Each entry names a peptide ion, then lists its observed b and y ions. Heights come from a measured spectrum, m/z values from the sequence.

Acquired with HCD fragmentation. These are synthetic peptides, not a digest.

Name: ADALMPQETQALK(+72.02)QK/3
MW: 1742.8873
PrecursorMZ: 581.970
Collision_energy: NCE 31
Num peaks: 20
138.089 1 y2^2
147.113 72 y1
187.071 27 b2
258.108 100 b3
275.171 8 y2
371.193 16 b4
475.287 30 y3
502.233 17 b5
588.372 14 y4
599.286 12 b6
621.838 32 y10^2
659.409 27 y5
687.358 12 y11^2
727.344 13 b7
779.419 4 y13^2
787.467 14 y6
888.515 6 y7
1017.557 12 y8
1145.616 1 y9
1242.669 6 y10

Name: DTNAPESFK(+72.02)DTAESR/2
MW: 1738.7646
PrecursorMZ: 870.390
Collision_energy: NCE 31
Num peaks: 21
175.119 23 y1
217.082 11 b2
262.151 25 y2
331.125 52 b3
391.194 13 y3
402.162 42 b4
439.714 5 y7^2
462.231 10 y4
499.215 1 b5
563.278 13 y5
621.286 1 y10^2
669.812 51 y11^2
678.305 30 y6
705.331 8 y12^2
715.289 1 b7
878.421 23 y7
1025.490 10 y8
1112.522 30 y9
1241.564 10 y10
1338.617 100 y11
1409.654 4 y12

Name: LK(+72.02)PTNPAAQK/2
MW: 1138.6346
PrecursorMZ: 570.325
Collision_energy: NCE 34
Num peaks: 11
147.113 5 y1
275.171 2 y2
314.207 24 b2
346.208 5 y3
413.725 11 y8^2
497.272 1 b9^2
513.783 3 y9^2
514.298 30 y5
628.341 10 y6
729.389 5 y7
826.442 100 y8

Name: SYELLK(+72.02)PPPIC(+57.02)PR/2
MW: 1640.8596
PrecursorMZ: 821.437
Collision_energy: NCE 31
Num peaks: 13
175.119 47 y1
251.103 59 b2
272.172 22 y2
380.145 100 b3
432.202 1 y3
452.245 8 b7^2
493.229 75 b4
606.313 28 b5
685.855 1 b11^2
777.921 3 y12^2
806.429 10 b6
836.445 1 y7
903.482 11 b7

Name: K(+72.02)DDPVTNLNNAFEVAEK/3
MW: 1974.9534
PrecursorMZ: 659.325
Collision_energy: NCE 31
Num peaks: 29
147.113 85 y1
174.100 1 y3^2
276.155 24 y2
314.153 16 b5^2
316.150 58 b2
347.193 83 y3
364.677 7 b6^2
431.177 100 b3
446.261 24 y4
528.230 70 b4
535.262 1 b9^2
575.304 34 y5
592.283 26 b10^2
627.298 82 b5
675.338 15 y12^2
722.372 90 y6
728.346 26 b6
773.399 14 y14^2
793.409 48 y7
842.389 45 b7
907.452 72 y8
915.431 2 b16^2
1021.495 49 y9
1069.516 5 b9
1134.579 4 y10
1183.559 5 b10
1248.622 8 y11
1254.596 3 b11
1545.791 5 y14

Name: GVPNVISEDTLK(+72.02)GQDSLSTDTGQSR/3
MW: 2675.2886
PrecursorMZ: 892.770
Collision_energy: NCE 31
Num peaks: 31
175.119 100 y1
254.150 3 b3
262.151 21 y2
332.156 4 y6^2
368.193 3 b4
390.210 3 y3
447.231 21 y4
467.261 18 b5
548.279 26 y5
580.345 9 b6
663.306 27 y6
667.377 6 b7
691.862 1 b13^2
764.353 24 y7
776.366 13 y14^2
796.420 3 b8
832.908 1 y15^2
851.385 61 y8
911.447 4 b9
913.463 1 b17^2
964.469 8 y9
1007.502 1 b19^2
1012.495 6 b10
1048.983 1 y19^2
1051.501 6 y10
1125.579 3 b11
1166.528 9 y11
1294.587 3 y12
1325.695 2 b12
1351.608 18 y13
1510.775 1 b14